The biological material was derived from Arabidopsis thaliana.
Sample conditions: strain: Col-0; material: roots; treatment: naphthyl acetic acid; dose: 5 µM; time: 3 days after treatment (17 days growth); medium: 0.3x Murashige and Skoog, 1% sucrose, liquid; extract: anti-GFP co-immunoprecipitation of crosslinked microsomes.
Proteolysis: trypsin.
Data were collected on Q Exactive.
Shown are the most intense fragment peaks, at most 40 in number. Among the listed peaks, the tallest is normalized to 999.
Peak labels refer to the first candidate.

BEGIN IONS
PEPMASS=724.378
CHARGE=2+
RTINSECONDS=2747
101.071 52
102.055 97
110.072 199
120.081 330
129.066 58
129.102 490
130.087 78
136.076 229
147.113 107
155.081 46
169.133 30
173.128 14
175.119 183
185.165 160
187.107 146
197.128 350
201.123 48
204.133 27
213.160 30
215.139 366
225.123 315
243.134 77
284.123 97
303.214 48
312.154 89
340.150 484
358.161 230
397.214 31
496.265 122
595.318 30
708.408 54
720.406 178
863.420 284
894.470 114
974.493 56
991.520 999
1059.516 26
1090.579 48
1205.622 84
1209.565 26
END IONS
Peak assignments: a1 102.055; y1-18 129.102; y1-17 130.087; imm. Y 136.076; y1 147.113; int PG 155.081; int VP-28 169.133; int VP 197.128; a2 215.139; b2-18 225.123; b2 243.134; int PGE 284.123; y2 303.214; int DVP 312.154; b3-18 340.150; b3 358.161; y8^2 496.265; y4 595.318; y5 708.408; y7 894.470; y8-17 974.493; y8 991.520; y10 1205.622
Peptide: ELDVPGEIYERK
Est. probability: 50%
Lower-ranked matches: EIDVPGEIYERK (prob. 50%)
The sequence fits with Ile and with Leu.